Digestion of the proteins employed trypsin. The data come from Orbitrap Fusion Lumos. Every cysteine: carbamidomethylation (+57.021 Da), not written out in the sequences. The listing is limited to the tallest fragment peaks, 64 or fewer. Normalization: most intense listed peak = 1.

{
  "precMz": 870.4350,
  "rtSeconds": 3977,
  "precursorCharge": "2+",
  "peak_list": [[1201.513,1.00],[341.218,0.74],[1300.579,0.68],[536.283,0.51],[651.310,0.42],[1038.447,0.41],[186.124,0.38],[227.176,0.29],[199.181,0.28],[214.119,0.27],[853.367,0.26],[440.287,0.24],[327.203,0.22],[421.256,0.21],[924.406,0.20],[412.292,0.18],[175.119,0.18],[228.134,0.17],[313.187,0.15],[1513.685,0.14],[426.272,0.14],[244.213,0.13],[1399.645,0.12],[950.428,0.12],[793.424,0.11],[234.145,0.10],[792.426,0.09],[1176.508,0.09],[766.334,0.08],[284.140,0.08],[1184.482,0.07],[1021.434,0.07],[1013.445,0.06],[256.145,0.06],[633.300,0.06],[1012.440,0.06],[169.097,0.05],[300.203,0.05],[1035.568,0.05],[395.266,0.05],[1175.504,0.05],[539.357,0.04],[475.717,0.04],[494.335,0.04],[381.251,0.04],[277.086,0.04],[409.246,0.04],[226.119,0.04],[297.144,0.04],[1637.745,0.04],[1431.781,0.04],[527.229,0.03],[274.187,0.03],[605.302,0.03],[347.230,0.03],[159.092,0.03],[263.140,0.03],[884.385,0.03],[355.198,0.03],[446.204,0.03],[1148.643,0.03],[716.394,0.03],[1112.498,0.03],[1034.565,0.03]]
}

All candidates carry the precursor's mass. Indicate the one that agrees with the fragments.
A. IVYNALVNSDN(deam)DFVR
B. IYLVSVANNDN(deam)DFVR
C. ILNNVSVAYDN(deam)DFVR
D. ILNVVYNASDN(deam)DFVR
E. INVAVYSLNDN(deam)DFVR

ILNVVYNASDN(deam)DFVR, listed as D.

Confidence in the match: 0.99
Assigned peaks: y10 at 1201.513, b3 at 341.218, y11 at 1300.579, y4 at 536.283, y5 at 651.310, y9 at 1038.447, internal NV-CO at 186.124, b2 at 227.176, a2 at 199.181, internal NV at 214.119, y7 at 853.367, b4 at 440.287, internal LNV at 327.203, y3 at 421.256, y8 at 924.406, a4 at 412.292, y1 at 175.119, internal LN at 228.134, internal NVV at 313.187, y13 at 1513.685, internal LNVV at 426.272, y12 at 1399.645, y6 at 766.334, y10-NH3 at 1184.482, y5-H2O at 633.300, b5 at 539.357, y2 at 274.187, internal VY at 263.140